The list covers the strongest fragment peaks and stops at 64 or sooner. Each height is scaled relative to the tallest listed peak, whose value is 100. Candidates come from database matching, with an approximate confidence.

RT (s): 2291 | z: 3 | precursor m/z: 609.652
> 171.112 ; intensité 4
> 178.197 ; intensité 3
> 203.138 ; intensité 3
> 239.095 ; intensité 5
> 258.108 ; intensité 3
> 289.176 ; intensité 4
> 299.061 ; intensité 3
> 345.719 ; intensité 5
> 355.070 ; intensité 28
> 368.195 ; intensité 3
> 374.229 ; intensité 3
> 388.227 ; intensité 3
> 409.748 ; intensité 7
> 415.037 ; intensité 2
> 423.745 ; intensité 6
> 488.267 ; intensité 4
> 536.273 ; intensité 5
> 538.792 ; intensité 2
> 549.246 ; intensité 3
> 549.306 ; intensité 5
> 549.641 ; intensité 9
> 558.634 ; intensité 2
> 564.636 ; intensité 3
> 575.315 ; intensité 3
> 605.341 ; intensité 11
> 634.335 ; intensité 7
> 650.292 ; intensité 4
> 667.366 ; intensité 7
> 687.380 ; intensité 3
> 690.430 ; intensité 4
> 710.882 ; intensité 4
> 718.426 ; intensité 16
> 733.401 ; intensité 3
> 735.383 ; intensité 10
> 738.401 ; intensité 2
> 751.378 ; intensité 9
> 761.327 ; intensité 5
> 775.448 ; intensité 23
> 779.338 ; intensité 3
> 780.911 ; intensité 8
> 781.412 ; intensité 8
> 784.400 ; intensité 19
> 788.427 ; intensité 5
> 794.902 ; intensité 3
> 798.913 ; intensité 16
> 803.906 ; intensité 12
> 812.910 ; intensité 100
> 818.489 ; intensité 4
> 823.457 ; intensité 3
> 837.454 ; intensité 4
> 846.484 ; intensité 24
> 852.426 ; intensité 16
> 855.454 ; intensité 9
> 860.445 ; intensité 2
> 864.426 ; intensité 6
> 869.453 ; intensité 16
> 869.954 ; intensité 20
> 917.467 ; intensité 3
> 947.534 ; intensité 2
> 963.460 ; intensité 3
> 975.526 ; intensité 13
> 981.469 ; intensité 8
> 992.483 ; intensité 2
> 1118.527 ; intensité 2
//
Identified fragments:
203.138,y2
751.378,y7
852.426,y8
981.469,y9
605.341,b5
718.426,b6
775.448,b7
388.227,b7^2
846.484,b8
423.745,b8^2
975.526,b9
488.267,b9^2
538.792,b10^2
667.366,b12^2
710.882,b13^2
784.400,b14^2
812.910,b15^2
869.453,b16^2
687.380,y7-64
788.427,y8-64
917.467,y9-64
963.460,y9-18
803.906,b15-18^2
860.445,b16-18^2
690.430,a6
818.489,a8
947.534,a9
171.112,int LG
258.108,int GAE
869.954,b16^2 13C
Rank 1: SVRVYLGAETTRSM(ox)GLA
Match probability: 99%
Competing matches: none in contention
Calculated mass: 1825.9356 Da; Cleavages seen: 11 of 16; Protein: Photosystem I iron-sulfur center (psaC, Q6YXQ2); Residues: 64-80; Organism: Physcomitrium patens; Measured neutral mass: 1825.934 Da; Order not fixed by the main ion series: S1-Y5, T11-R12

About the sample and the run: The analysed material came from Physcomitrium patens. Conditions of this sample: material: gametophore; extract: endogenous peptides. No digest: the peptides were measured without adding a protease. Recorded with HCD fragmentation (instrument: Q Exactive HF).